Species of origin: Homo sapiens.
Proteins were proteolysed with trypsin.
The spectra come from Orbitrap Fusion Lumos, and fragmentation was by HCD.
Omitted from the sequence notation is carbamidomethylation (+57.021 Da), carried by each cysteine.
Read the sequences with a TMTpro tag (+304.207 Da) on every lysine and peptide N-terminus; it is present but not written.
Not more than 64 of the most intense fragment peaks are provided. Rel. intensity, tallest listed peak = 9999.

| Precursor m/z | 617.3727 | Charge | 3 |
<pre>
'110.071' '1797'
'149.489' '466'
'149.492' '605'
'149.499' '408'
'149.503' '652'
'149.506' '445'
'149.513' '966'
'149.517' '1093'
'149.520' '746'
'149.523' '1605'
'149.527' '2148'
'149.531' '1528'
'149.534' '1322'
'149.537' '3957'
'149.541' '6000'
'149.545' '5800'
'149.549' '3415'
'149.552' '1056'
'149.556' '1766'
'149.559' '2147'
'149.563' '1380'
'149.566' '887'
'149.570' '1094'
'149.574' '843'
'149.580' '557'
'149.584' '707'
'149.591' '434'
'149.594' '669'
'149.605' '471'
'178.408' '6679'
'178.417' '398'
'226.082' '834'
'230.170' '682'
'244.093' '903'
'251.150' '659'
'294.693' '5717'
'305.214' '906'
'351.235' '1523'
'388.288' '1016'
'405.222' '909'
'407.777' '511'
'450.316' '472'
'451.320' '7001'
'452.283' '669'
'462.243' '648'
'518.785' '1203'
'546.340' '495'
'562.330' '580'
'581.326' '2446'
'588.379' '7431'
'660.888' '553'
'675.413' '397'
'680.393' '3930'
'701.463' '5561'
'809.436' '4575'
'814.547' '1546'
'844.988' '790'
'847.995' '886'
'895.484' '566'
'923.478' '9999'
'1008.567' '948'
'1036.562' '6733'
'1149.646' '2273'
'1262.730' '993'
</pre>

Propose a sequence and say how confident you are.
FEVENLILHK (almost certain)

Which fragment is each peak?
451.320 -> y_1, 588.379 -> y_2, 294.693 -> y_2++, 701.463 -> y_3, 351.235 -> y_3++, 814.547 -> y_4, 407.777 -> y_4++, 452.283 -> b_1, 581.326 -> b_2, 680.393 -> b_3, 809.436 -> b_4, 923.478 -> b_5, 1036.562 -> b_6, 1149.646 -> b_7, 1262.730 -> b_8, 895.484 -> a_5, 1008.567 -> a_6, 226.082 -> internal-EN-H2O, 244.093 -> internal-EN, 251.150 -> internal-LH, 110.071 -> immonium H, 305.214 -> cleaved tag